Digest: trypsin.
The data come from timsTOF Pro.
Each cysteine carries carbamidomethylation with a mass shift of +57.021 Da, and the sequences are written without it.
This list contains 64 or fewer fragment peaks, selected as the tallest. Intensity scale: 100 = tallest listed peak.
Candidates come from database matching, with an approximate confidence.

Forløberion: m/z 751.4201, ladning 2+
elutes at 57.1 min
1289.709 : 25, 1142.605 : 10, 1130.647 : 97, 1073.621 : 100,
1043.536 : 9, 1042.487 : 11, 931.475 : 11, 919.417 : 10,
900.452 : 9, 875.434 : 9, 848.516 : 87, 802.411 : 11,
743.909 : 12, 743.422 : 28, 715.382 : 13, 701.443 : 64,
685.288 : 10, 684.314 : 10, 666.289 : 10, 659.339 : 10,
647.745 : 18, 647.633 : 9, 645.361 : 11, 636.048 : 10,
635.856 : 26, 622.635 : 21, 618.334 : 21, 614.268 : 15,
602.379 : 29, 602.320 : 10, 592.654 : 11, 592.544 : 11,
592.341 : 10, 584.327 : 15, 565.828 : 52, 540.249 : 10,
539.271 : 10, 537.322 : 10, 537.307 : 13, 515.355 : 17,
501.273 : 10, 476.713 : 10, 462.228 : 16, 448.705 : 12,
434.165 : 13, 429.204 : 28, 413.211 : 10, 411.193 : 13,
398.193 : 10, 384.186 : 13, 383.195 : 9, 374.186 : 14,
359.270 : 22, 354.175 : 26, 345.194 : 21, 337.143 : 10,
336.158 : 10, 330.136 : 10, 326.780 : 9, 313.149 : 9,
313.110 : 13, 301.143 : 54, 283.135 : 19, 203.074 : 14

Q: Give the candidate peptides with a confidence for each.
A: VNSAGPQFVSGVIVK, probability 99%

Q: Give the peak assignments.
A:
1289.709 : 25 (?), 1142.605 : 10 (?), 1130.647 : 97 (y(11)), 1073.621 : 100 (y(10)),
1043.536 : 9 (?), 1042.487 : 11 (?), 931.475 : 11 (?), 919.417 : 10 (?),
900.452 : 9 (b(9)), 875.434 : 9 (?), 848.516 : 87 (y(8)), 802.411 : 11 (?),
743.909 : 12 (?), 743.422 : 28 (?), 715.382 : 13 (?), 701.443 : 64 (y(7)),
685.288 : 10 (?), 684.314 : 10 (?), 666.289 : 10 (?), 659.339 : 10 (?),
647.745 : 18 (?), 647.633 : 9 (?), 645.361 : 11 (?), 636.048 : 10 (?),
635.856 : 26 (y(13)-H2O(2+)), 622.635 : 21 (?), 618.334 : 21 (?), 614.268 : 15 (?),
602.379 : 29 (y(6)), 602.320 : 10 (?), 592.654 : 11 (?), 592.544 : 11 (?),
592.341 : 10 (y(12)-H2O(2+)), 584.327 : 15 (?), 565.828 : 52 (y(11)(2+)), 540.249 : 10 (?),
539.271 : 10 (?), 537.322 : 10 (y(10)(2+)), 537.307 : 13 (?), 515.355 : 17 (y(5)),
501.273 : 10 (?), 476.713 : 10 (?), 462.228 : 16 (int. QFVS), 448.705 : 12 (?),
434.165 : 13 (?), 429.204 : 28 (b(5)), 413.211 : 10 (?), 411.193 : 13 (b(5)-H2O),
398.193 : 10 (?), 384.186 : 13 (?), 383.195 : 9 (?), 374.186 : 14 (?),
359.270 : 22 (y(3)), 354.175 : 26 (b(4)-H2O), 345.194 : 21 (?), 337.143 : 10 (?),
336.158 : 10 (?), 330.136 : 10 (int. NSAG), 326.780 : 9 (?), 313.149 : 9 (int. SAGP),
313.110 : 13 (?), 301.143 : 54 (b(3)), 283.135 : 19 (b(3)-H2O), 203.074 : 14 (?)

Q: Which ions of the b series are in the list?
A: b3, b5 and b9.

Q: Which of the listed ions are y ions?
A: y3, y5, y6, y7, y8, y10 and y11.

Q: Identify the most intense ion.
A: Ion: y(10). m/z: 1073.621. Corresponds to the last 10 residues (PQFVSGVIVK), charge 1+.